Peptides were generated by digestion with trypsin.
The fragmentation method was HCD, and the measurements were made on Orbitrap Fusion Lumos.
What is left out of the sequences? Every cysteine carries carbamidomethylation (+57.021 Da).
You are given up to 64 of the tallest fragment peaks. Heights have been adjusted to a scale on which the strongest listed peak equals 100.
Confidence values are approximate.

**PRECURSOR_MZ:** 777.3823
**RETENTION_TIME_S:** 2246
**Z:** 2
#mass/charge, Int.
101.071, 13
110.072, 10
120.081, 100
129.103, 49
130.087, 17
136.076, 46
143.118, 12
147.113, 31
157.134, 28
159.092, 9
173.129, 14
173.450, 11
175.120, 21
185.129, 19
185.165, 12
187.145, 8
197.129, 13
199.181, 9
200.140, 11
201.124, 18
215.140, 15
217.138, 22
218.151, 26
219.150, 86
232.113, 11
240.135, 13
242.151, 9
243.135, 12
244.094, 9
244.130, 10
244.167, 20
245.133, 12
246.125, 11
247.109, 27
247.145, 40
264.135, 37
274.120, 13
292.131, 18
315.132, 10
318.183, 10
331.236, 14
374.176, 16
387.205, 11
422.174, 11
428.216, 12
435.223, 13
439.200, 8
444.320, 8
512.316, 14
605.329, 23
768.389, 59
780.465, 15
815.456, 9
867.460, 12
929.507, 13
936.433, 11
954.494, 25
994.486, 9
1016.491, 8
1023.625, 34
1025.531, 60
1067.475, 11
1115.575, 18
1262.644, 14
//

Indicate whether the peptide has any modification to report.
No modification to report.

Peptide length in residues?
It has 13 residues.

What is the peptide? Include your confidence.
QYFGENNEQLLAK (confidence 99%)

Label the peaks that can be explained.
147.113 [y1 +K]; 218.151 [y2 +A]; 331.236 [y3 +L]; 444.320 [y4 +L]; 929.507 [y8]; 1115.575 [y10 +GE]; 1262.644 [y11 +F]; 292.131 [b2 +QY]; 439.200 [b3 +F]; 129.103 [y1-H2O]; 130.087 [y1-NH3]; 200.140 [y2-H2O]; 201.124 [y2-NH3]; 274.120 [b2-H2O]; 422.174 [b3-NH3]; 101.071 [a1]; 264.135 [a2]; 768.389 [parent-H2O(2+)]; 120.081 [imm(F)]; 136.076 [imm(Y)]